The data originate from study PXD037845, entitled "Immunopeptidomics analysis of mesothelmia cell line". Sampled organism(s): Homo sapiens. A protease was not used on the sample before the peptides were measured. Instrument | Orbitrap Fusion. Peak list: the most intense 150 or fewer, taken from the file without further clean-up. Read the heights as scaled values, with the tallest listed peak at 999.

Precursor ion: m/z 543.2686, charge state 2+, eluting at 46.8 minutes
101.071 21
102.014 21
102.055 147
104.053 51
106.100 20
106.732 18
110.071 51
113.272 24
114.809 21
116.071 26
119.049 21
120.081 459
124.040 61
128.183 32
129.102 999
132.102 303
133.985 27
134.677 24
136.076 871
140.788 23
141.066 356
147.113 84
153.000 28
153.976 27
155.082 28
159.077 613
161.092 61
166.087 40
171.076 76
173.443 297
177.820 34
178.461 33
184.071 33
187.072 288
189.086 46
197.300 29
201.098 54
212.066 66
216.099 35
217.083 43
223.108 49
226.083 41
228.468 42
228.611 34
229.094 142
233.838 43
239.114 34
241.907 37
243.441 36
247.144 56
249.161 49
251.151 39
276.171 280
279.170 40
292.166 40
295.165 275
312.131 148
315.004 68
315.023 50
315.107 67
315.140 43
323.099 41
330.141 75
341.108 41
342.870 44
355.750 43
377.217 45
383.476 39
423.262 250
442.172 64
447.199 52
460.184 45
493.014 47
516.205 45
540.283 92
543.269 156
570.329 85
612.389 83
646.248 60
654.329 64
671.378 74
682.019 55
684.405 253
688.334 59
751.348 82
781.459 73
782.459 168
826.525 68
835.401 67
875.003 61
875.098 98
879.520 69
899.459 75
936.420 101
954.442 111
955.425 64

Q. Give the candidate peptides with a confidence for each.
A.
1) GENNTFKYI (0.99)

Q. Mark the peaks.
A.
132.102	y_1
295.165	y_2
423.262	y_3
570.329	y_4
671.378	y_5
899.459	y_7
187.072	b_2
516.205	b_5
954.442	b_8
646.248	b_6-NH3
936.420	b_8-H2O
159.077	a_2
543.269	prec²⁺
312.131	NNT-H2O internal
330.141	NNT internal
377.217	TFK internal
540.283	TFKY internal
102.055	immonium E
120.081	immonium F
136.076	immonium Y